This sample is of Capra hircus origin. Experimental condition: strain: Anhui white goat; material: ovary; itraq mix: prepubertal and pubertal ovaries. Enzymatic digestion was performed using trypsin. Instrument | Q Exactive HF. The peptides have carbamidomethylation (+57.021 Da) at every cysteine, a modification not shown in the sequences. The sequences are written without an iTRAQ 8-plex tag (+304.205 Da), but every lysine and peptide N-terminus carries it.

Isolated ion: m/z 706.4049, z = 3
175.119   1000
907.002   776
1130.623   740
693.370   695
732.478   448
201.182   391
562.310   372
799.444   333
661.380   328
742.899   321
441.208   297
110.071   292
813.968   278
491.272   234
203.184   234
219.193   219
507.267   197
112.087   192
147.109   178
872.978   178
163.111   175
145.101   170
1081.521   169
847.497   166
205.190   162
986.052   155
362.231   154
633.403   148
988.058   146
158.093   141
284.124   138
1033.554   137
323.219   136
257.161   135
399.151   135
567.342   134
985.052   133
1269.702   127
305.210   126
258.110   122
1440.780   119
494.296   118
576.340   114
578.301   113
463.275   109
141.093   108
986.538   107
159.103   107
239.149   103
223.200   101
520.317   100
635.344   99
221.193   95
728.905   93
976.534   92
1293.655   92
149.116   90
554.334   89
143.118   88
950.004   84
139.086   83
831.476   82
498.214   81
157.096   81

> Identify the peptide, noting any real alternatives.
GEAVAVRPGEDVLFVVR (prob. 99%)

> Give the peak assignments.
112.09 imm(R-NH3); 158.09 y1-NH3; 175.12 y1; 257.16 y2-NH3; 284.12 int. PGE; 305.21 intact tag; 362.23 b1; 399.15 int. PGED; 463.28 a2; 491.27 b2; 494.30 b7(2+); 498.21 int. PGEDV; 520.32 y4; 562.31 b3; 633.40 y5; 635.34 y11-NH3(2+); 661.38 b4; 693.37 b11(2+); 728.91 y13(2+); 732.48 y6; 742.90 b12(2+); 799.44 b13(2+); 813.97 y15(2+); 831.48 b6; 847.50 y7; 872.98 b14(2+); 976.53 y8; 1033.55 y9; 1130.62 y10; 1269.70 y11-NH3